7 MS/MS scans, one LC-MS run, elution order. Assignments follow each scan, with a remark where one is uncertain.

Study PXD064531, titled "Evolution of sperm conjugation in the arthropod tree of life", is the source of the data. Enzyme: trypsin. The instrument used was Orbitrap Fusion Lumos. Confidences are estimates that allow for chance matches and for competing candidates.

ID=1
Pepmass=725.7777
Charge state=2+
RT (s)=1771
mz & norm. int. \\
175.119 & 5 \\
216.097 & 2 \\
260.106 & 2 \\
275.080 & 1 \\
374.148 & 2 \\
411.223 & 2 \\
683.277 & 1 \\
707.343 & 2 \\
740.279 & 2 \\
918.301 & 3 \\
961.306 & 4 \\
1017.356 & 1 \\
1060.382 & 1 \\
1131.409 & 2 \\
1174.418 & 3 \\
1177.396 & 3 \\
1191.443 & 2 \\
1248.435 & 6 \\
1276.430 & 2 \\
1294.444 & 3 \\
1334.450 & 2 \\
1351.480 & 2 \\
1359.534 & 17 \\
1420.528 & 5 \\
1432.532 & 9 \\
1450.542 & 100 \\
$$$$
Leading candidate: VC(cam)NVSESC(cam)C(cam)SAR plus a sodium ion in place of a proton (+21.982 Da), site not determined
Chance of being right: 40%
Other contenders: nothing close
Annotation: precursor = 1450.542; a(11) = 1248.435; y(1) = 175.119; y(8)-NH3 = 961.306; y(10)-NH3 = 1174.418; b(11) = 1276.430; y(10) = 1191.443; y(6) = 740.279; y(11) = 1351.480; b(2) = 260.106; y(11)-NH3 = 1334.450; b(3) = 374.148; y(9)-NH3 = 1060.382

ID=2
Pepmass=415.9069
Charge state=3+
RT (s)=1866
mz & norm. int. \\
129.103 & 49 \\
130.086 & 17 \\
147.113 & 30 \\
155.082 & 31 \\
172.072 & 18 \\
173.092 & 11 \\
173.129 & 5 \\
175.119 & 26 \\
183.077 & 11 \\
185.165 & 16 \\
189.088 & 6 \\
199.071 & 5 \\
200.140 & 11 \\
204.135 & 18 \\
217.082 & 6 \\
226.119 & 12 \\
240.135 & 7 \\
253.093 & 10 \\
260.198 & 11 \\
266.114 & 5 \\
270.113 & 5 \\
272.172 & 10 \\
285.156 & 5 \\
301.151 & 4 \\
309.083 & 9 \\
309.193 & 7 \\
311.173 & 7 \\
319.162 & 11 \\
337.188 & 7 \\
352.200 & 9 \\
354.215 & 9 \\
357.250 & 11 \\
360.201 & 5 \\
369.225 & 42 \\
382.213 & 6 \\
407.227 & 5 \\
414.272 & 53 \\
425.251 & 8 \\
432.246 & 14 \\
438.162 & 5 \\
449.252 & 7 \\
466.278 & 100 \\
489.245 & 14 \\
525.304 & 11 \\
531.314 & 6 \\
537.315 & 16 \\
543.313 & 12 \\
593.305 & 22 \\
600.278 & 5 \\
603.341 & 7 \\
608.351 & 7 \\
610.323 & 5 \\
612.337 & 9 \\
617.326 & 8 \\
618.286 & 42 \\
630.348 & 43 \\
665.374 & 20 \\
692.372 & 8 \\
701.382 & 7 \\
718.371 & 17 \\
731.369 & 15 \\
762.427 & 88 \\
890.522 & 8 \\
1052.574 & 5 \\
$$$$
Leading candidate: GNIAKPGAAPPPR
Chance of being right: 75%
Other contenders: nothing close
Annotation: y(4) = 466.278; y(8) = 762.427; y(3) = 369.225; y(1) = 175.119; y(7) = 665.374; b(2) = 172.072; y(5) = 537.315; PGA internal = 226.119; y(2) = 272.172; AKPG internal = 354.215; y(3)-NH3 = 352.200; b(8)-NH3 = 692.372; y(9) = 890.522; AAPP internal = 337.188; y(6) = 608.351; b(7)-NH3^2 = 311.173; AAP internal = 240.135; y(4)-NH3 = 449.252; b(9)-NH3^2 = 382.213; b(3) = 285.156

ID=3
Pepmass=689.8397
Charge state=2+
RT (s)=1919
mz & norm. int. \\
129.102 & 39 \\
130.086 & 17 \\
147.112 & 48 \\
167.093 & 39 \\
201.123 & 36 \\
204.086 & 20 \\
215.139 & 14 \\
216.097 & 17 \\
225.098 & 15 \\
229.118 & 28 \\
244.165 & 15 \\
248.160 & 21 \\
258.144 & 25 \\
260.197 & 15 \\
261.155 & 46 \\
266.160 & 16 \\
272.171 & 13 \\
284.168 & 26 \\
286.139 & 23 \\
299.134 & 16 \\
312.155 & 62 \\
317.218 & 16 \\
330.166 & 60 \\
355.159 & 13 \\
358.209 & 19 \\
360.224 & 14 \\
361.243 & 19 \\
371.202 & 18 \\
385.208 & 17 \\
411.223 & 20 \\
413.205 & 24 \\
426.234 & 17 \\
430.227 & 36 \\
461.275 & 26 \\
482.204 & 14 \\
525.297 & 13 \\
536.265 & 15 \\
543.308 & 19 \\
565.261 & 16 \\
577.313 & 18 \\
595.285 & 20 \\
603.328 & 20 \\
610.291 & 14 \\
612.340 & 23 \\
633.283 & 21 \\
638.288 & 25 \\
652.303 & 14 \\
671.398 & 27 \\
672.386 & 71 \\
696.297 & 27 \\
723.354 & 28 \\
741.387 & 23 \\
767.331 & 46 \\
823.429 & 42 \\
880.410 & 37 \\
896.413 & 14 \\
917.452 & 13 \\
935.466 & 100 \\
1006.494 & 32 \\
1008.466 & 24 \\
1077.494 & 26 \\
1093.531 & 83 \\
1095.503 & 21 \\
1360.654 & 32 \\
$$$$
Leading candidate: DGISAH(cam)ELQSHK
Chance of being right: 75%
Other contenders: nothing close
Annotation: y(7) = 935.466; y(9) = 1093.531; y(1) = 147.112; b(7) = 767.331; y(1)-H2O = 129.102; b(8) = 880.410; y(8) = 1006.494; b(10)-H2O = 1077.494; y(2) = 284.168; a(3) = 258.144; b(6) = 638.288; b(9) = 1008.466; y(5) = 612.340; y(6) = 741.387; b(3) = 286.139; b(10) = 1095.503; y(3) = 371.202; y(1)-NH3 = 130.086; y(2)-H2O = 266.160; a(6) = 610.291; y(7)-H2O = 917.452; b(4)-H2O = 355.159

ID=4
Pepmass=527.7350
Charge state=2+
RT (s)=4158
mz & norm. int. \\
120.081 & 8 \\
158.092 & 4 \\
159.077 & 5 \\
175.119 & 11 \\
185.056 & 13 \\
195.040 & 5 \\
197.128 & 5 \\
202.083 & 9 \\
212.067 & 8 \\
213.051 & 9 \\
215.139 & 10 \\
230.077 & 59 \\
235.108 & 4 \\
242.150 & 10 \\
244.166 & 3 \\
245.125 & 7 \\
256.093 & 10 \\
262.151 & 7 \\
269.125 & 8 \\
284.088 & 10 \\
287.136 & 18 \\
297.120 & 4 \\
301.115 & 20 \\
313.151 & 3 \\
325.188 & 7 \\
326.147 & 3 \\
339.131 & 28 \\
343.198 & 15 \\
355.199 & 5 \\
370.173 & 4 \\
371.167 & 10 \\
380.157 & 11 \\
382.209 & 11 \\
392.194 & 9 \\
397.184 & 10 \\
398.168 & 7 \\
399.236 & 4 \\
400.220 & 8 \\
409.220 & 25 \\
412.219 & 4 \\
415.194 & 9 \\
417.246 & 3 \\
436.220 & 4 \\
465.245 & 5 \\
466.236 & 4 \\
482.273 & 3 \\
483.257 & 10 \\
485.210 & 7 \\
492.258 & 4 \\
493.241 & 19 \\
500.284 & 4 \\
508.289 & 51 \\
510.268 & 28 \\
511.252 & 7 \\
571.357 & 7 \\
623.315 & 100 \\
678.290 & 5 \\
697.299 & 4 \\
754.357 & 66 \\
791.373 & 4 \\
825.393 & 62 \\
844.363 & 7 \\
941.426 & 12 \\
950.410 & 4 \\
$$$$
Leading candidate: DNAMDVFSR
Chance of being right: 75%
Other contenders: nothing close
Annotation: y(5) = 623.315; y(6) = 754.357; y(7) = 825.393; b(2) = 230.077; y(4) = 508.289; y(3) = 409.220; b(3) = 301.115; y(1) = 175.119; b(3)-NH3 = 284.088; b(2)-NH3 = 213.051; a(2) = 202.083; y(3)-NH3 = 392.194; b(2)-H2O = 212.067; imm F = 120.081; y(2) = 262.151; y(2)-NH3 = 245.125; FS internal = 235.108; y(1)-NH3 = 158.092

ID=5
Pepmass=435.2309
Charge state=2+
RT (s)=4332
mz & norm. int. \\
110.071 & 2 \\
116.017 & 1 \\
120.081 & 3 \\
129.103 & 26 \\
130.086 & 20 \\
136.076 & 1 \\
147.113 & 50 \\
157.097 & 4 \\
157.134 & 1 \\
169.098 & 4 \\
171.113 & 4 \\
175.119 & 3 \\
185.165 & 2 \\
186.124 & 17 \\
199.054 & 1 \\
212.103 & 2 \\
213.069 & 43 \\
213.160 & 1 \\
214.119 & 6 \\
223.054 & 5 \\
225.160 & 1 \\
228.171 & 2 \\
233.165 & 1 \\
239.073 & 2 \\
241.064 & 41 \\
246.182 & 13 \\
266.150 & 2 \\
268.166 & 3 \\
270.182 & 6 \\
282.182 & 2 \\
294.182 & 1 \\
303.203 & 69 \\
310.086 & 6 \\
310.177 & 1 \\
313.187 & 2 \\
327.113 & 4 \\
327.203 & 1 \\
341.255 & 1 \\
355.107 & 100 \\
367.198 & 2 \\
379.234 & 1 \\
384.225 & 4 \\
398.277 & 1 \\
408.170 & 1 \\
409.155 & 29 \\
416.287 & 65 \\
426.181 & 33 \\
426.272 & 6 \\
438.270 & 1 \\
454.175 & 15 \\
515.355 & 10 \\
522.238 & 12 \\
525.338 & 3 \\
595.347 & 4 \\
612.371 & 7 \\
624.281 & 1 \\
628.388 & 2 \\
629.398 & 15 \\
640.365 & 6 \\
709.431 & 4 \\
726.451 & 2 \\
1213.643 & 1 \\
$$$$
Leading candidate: C(pyrocam)PNVIGVK
Chance of being right: 90%
Other contenders: nothing close
Precursor error: -0.5 ppm
Intensity explained: 84%
Protein match: Aconitase/3-isopropylmalate dehydratase large subunit alpha/beta/alpha domain-containing protein (g.37027, A0A1B6EQJ4)
Residues: 214-221
Order not fixed by the main ion series: none
Annotation: b(3) = 355.107; y(3) = 303.203; y(4) = 416.287; y(1) = 147.113; a(2) = 213.069; b(2) = 241.064; a(4) = 426.181; y(1)-H2O = 129.103; y(1)-NH3 = 130.086; NV-CO internal = 186.124; b(4) = 454.175; y(6) = 629.398; y(2) = 246.182; y(5) = 515.355; y(6)-NH3 = 612.371; NV internal = 214.119; VIG internal = 270.182; b(2)-H2O = 223.054; a(3) = 327.113; y(7)-NH3 = 709.431; IG internal = 171.113; GV internal = 157.097; NVIG internal = 384.225; y(7) = 726.451; y(2)-H2O = 228.171; PN internal = 212.103; VI-CO internal = 185.165; NVI internal = 327.203; VI internal = 213.160; a(1) = 116.017; b(6) = 624.281; y(4)-H2O = 398.277

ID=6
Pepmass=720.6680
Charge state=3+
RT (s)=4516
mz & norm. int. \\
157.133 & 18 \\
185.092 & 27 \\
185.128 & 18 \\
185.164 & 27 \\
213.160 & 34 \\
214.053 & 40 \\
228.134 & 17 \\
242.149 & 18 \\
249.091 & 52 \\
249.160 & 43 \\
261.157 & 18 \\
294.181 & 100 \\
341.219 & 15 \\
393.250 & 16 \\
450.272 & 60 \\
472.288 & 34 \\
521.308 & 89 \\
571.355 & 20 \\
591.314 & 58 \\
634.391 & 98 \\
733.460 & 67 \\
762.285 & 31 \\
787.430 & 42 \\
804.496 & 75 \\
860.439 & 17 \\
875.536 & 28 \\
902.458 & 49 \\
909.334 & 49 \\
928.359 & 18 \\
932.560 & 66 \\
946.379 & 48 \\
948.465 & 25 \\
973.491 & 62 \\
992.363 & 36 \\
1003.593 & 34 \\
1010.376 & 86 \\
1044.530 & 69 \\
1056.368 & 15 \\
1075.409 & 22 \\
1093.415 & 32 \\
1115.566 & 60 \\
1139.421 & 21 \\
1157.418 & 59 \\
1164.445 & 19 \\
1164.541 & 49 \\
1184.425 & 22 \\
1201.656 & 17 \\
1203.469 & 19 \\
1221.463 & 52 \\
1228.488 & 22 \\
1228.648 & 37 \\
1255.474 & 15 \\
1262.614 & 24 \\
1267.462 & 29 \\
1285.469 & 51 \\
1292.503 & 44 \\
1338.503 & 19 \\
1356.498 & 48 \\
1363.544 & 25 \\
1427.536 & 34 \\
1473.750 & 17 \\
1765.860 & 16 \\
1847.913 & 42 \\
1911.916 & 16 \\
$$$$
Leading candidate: TM(diox)MYQHADM(ox)AGAAVIAGVFK
Chance of being right: 70%
Other contenders: TMM(diox)YQHADM(ox)AGAAVIAGVFK (confidence 15%)
The doubt is over which residue is modified.
Annotation for the leading candidate: y(2) = 294.181; y(6) = 634.391; y(5) = 521.308; b(8) = 1010.376; y(8) = 804.496; y(7) = 733.460; y(10) = 932.560; y(4) = 450.272; b(9) = 1157.418; b(11)-CH4SO = 1221.463; b(11) = 1285.469; b(12) = 1356.498; b(12)-CH4SO = 1292.503; b(8)-H2O = 992.363; b(13) = 1427.536; VI internal = 213.160; y(11) = 1003.593; b(9)-CH4SO = 1093.415; b(11)-H2O = 1267.462; y(9) = 875.536; VI-CO internal = 185.164; y(18)^2 = 948.465; b(13)-CH4SO = 1363.544; b(10)-CH4SO = 1164.445; b(12)-H2O = 1338.503; IA-CO internal = 157.133; IA internal = 185.128; AAV internal = 242.149; y(5)^2 = 261.157; y(15) = 1473.750; AGV internal = 228.134; y(13)-CH4SO = 1201.656; y(3) = 393.250; VIAG internal = 341.219

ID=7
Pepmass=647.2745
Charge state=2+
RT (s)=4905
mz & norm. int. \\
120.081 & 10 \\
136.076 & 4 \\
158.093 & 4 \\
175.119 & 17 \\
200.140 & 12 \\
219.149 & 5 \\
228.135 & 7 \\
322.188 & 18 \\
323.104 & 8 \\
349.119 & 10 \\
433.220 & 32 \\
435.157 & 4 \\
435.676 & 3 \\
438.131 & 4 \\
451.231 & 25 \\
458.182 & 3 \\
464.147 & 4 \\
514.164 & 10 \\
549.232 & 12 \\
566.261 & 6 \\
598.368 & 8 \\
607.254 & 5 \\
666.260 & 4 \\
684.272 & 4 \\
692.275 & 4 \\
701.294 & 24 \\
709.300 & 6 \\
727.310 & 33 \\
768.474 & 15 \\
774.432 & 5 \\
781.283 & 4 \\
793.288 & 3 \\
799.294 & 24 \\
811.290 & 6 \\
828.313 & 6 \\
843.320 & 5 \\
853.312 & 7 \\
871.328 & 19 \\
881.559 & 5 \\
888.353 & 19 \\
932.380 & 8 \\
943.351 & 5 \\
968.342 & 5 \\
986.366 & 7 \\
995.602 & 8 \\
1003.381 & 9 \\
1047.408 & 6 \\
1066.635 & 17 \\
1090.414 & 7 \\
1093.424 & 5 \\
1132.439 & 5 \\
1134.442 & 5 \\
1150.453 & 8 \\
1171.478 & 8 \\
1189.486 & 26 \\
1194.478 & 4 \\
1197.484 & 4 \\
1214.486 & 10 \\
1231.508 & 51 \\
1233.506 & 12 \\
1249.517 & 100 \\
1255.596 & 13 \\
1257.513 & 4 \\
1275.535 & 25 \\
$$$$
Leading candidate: VFDNLTDEFR with a calcium ion in place of two protons (+37.947 Da); the site is not settled
Chance of being right: 90%
Other contenders: nothing close
Protein match: Uncharacterized protein (g.27274, A0A1B6FCZ9)
Residues: 89-98
Annotation: y(3)-H2O = 433.220; y(3) = 451.231; y(2) = 322.188; y(1) = 175.119; y(4)-NH3 = 549.232; imm F = 120.081; b(4) = 514.164; y(8) = 1047.408; y(4) = 566.261; a(2) = 219.149; b(7) = 843.320; y(9) = 1194.478; y(1)-NH3 = 158.093